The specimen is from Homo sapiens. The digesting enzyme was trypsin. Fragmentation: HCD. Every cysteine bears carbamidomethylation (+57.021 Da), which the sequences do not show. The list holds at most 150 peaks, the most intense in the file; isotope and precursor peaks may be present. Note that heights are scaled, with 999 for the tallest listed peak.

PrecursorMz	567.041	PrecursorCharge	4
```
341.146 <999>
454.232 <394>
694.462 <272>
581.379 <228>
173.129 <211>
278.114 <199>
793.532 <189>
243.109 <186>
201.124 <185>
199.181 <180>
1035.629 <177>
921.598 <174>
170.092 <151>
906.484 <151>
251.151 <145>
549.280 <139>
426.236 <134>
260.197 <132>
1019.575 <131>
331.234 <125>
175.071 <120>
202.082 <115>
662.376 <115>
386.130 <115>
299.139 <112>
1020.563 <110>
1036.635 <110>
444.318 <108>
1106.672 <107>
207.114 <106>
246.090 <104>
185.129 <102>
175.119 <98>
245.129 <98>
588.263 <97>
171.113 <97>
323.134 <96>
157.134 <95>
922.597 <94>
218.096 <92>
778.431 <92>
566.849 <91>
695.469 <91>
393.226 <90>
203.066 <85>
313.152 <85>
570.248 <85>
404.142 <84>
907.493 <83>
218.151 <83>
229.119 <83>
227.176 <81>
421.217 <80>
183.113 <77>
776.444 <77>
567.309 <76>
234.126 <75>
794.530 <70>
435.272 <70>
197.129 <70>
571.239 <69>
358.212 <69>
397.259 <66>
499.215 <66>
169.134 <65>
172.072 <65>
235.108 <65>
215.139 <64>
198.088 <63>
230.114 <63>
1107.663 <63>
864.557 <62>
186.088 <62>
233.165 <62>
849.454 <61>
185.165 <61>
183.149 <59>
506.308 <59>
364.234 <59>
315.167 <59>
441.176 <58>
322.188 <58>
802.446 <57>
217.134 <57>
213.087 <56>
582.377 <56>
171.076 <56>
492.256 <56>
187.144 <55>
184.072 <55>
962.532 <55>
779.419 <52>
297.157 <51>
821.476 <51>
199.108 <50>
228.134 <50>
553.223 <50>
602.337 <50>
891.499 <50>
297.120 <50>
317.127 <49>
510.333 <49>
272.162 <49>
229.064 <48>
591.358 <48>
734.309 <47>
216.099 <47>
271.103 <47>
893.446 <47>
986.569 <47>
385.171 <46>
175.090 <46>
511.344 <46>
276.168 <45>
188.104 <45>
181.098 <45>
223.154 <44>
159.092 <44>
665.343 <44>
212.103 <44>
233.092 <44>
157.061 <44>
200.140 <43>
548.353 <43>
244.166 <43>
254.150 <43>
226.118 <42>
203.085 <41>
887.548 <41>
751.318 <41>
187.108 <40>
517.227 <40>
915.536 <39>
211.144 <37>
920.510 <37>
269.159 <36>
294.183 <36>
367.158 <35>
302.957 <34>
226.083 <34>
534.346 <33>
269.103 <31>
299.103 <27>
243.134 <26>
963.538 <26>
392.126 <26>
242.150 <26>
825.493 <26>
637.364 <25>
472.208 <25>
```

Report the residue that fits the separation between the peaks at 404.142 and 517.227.
With a residue mass of 113.084, leucine or isoleucine (L/I) matches the gap of 113.085.

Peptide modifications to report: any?
None.

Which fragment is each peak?
260.197 = y2, 331.234 = y3, 444.318 = y4, 581.379 = y5, 694.462 = y6, 793.532 = y7, 864.557 = y8, 921.598 = y9, 1035.629 = y10, 1106.672 = y11, 203.066 = b2, 404.142 = b4, 517.227 = b5, 588.263 = b6, 751.318 = b7, 299.103 = b3-H2O, 386.130 = b4-H2O, 499.215 = b5-H2O, 570.248 = b6-H2O, 571.239 = b6-NH3, 734.309 = b7-NH3, 175.071 = a2, 228.134 = int(GAV), 243.109 = int(ANG), 254.150 = int(SLA-H2O), 272.162 = int(SLA), 297.157 = int(NSL-H2O), 315.167 = int(NSL), 317.127 = int(NMA), 322.188 = int(HLA), 364.234 = int(IHL), 435.272 = int(IHLA), 441.176 = int(YYN), 582.377 = y5 isotope, 695.469 = y6 isotope, 794.530 = y7 isotope, 922.597 = y9 isotope, 1036.635 = y10 isotope

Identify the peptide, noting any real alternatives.
DSNSLAYYNMANGAVIHLALK
Confidence in the match: confident
Also possible: none

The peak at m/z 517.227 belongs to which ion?
The peak at m/z 517.227 comes from b5, that is, the first 5 residues (DSNSL), charge 1+.

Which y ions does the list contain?
y2, y3, y4, y5, y6, y7, y8, y9, y10 and y11.

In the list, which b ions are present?
b2, b4, b5, b6 and b7.

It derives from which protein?
Splicing factor 3A subunit 1 (SF3A1, Q15459), residues 766 to 786.